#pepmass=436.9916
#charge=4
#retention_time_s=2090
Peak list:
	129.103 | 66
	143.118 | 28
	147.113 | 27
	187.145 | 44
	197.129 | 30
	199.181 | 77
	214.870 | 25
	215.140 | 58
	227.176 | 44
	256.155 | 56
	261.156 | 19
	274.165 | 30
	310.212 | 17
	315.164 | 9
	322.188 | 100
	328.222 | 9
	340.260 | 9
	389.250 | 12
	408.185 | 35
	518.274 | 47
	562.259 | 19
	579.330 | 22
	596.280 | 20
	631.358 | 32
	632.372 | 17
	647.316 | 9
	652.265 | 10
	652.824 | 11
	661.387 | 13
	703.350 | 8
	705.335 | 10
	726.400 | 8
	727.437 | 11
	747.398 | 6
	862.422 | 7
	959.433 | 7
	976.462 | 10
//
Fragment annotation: 129.103 y1-H2O; 147.113 y1; 199.181 a2; 227.176 b2; 261.156 y2; 310.212 int LLT-H2O; 328.222 int LLT; 340.260 b3; 389.250 y3; 596.280 y10++; 632.372 y5; 652.824 y11++; 703.350 y12++; 747.398 y6; 862.422 y7; 959.433 y8-NH3; 976.462 y8
Shortlist: {"LLLTLSQNDDKDKNK": 0.99}
Precursor mass error: +0.4 ppm | Backbone bonds with an ion: 11 of 14 | Observed mass: 1743.937 Da | Order not shown by the fragments: S6-Q7, K11-D12

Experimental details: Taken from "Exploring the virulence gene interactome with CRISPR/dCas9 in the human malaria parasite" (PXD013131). Taxon: Plasmodium falciparum 3D7. Experimental condition: strain: 3D7. Proteins were proteolysed with trypsin. Instrument: Q Exactive HF-X; fragmentation: HCD.